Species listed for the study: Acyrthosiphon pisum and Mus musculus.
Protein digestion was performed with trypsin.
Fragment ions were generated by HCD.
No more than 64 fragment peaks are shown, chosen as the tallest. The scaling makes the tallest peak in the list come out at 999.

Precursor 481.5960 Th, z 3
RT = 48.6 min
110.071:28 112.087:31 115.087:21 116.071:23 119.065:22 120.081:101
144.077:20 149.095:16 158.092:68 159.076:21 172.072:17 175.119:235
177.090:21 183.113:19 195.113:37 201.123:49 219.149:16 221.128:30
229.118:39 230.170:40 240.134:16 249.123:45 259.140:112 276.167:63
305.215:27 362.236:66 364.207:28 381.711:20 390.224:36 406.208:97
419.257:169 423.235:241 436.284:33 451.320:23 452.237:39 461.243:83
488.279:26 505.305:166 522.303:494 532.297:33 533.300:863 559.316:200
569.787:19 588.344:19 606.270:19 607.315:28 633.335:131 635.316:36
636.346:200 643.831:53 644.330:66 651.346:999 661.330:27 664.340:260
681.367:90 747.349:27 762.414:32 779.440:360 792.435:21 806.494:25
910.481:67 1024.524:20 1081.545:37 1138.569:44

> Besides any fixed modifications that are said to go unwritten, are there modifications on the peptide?
Yes, namely a TMTpro tag on K5.

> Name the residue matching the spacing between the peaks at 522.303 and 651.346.
The interval measures 129.043 and matches glutamate (E), residue mass 129.043.

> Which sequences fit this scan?
GGNMK[+304.2071]EVFTR [99%]

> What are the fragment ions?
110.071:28 [n/a] 112.087:31 [imm R-NH3] 115.087:21 [n/a] 116.071:23 [n/a] 119.065:22 [n/a] 120.081:101 [imm F]
144.077:20 [int(GN-CO)] 149.095:16 [n/a] 158.092:68 [y1-NH3] 159.076:21 [n/a] 172.072:17 [int(GN)] 175.119:235 [y1]
177.090:21 [n/a] 183.113:19 [n/a] 195.113:37 [n/a] 201.123:49 [int(EV-CO)] 219.149:16 [n/a] 221.128:30 [int(FT-CO)]
229.118:39 [int(EV)] 230.170:40 [n/a] 240.134:16 [n/a] 249.123:45 [int(FT)] 259.140:112 [y2-NH3] 276.167:63 [y2]
305.215:27 [cleaved tag] 362.236:66 [n/a] 364.207:28 [n/a] 381.711:20 [n/a] 390.224:36 [n/a] 406.208:97 [y3-NH3]
419.257:169 [n/a] 423.235:241 [y3] 436.284:33 [n/a] 451.320:23 [n/a] 452.237:39 [b6-H2O++] 461.243:83 [b6++]
488.279:26 [n/a] 505.305:166 [n/a] 522.303:494 [y4] 532.297:33 [n/a] 533.300:863 [n/a] 559.316:200 [n/a]
569.787:19 [n/a] 588.344:19 [n/a] 606.270:19 [n/a] 607.315:28 [n/a] 633.335:131 [y5-H2O] 635.316:36 [n/a]
636.346:200 [n/a] 643.831:53 [n/a] 644.330:66 [n/a] 651.346:999 [y5] 661.330:27 [n/a] 664.340:260 [n/a]
681.367:90 [n/a] 747.349:27 [n/a] 762.414:32 [n/a] 779.440:360 [n/a] 792.435:21 [b5] 806.494:25 [n/a]
910.481:67 [n/a] 1024.524:20 [n/a] 1081.545:37 [n/a] 1138.569:44 [n/a]

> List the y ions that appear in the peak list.
y1, y2, y3, y4 and y5.

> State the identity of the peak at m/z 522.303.
Ion: y4. m/z: 522.303. Corresponds to the last 4 residues (VFTR), charge 1+.

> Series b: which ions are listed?
b5 and b6.